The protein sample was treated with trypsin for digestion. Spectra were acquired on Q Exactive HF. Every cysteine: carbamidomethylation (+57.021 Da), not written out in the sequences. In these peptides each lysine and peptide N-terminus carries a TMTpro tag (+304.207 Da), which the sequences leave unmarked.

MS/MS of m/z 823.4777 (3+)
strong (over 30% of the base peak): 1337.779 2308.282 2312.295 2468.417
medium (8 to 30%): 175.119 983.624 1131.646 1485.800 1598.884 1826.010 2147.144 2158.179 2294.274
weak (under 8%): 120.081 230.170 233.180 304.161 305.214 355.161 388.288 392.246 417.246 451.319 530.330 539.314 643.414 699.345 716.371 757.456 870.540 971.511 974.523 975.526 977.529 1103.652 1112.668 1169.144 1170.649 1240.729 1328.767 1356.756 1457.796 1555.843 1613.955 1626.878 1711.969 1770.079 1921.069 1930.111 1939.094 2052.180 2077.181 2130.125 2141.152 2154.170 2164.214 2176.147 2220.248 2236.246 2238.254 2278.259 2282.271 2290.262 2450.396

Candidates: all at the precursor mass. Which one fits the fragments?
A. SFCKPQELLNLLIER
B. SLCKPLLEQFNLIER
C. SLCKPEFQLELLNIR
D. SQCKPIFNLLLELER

The answer is SFCKPQELLNLLIER, option A.

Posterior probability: 0.99
Annotation: 120.081: Imm-F; 175.119: y1; 304.161: y2; 305.214: tag ion; 355.161: int. PQE; 392.246: b1; 417.246: y3; 530.330: y4; 539.314: b2; 643.414: y5; 699.345: b3; 757.456: y6; 870.540: y7; 983.624: y8; 1103.652: a4; 1112.668: y9; 1131.646: b4; 1240.729: y10; 1328.767: a6; 1337.779: y11; 1356.756: b6; 1485.800: b7; 1598.884: b8; 1711.969: b9; 1770.079: y12; 1826.010: b10; 1921.069: b11-H2O; 1930.111: y13; 1939.094: b11; 2052.180: b12; 2077.181: y14; 2468.417: parent